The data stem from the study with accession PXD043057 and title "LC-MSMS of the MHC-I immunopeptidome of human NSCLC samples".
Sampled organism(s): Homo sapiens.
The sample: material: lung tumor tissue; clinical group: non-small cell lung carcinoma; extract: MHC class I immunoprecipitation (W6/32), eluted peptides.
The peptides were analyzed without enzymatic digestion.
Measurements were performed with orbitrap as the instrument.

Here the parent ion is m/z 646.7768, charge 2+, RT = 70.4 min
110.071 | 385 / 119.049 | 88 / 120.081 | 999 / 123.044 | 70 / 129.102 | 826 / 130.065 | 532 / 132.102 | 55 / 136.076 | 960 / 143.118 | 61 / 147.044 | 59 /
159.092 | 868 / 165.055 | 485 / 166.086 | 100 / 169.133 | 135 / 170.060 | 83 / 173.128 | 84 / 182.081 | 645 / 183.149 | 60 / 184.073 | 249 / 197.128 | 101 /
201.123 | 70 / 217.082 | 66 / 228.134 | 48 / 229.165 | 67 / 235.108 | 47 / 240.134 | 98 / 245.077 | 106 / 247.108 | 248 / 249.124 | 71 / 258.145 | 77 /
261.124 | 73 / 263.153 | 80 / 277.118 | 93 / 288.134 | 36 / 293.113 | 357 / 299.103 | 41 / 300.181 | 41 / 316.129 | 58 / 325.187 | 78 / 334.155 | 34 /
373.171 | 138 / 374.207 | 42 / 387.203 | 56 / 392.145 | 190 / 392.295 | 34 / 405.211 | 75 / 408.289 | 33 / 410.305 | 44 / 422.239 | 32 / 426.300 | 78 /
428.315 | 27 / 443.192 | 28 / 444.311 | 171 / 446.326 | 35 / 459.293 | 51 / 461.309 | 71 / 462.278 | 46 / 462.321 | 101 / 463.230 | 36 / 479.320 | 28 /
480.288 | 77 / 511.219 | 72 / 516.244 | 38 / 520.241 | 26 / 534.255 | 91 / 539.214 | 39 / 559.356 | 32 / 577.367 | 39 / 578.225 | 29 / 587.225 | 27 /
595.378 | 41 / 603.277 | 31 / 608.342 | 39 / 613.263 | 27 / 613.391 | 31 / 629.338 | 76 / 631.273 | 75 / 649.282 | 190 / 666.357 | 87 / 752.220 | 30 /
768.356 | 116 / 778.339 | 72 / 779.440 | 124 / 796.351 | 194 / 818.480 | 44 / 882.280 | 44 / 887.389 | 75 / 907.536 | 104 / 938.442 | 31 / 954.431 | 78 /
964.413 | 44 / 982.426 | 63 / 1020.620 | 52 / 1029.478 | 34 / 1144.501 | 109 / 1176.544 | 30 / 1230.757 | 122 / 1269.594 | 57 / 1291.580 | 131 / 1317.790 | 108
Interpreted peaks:
| m/z | ion |
|---|---|
| 120.081 | imm(F) |
| 136.076 | imm(Y) |
| 159.092 | imm(W) |
| 182.081 | y(1) |
| 240.134 | b(2)-H2O |
| 258.145 | b(2) |
| 293.113 | y(2)-H2O |
| 387.203 | b(3)-H2O |
| 392.145 | FED internal |
| 405.211 | b(3) |
| 516.244 | b(4)-H2O |
| 534.255 | b(4) |
| 539.214 | FEDF internal |
| 578.225 | EDFW internal |
| 631.273 | b(5)-H2O |
| 649.282 | b(5) |
| 768.356 | a(6) |
| 778.339 | b(6)-H2O |
| 796.351 | b(6) |
| 954.431 | a(7) |
| 964.413 | b(7)-H2O |
| 982.426 | b(7) |
Assignment: KEFEDFWEY 99%
Elemental formula: C63H77N11O19 | Cleavages seen: 7 of 8 | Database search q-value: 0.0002 | Taxon: Homo sapiens | Order not shown by the fragments: K1-E2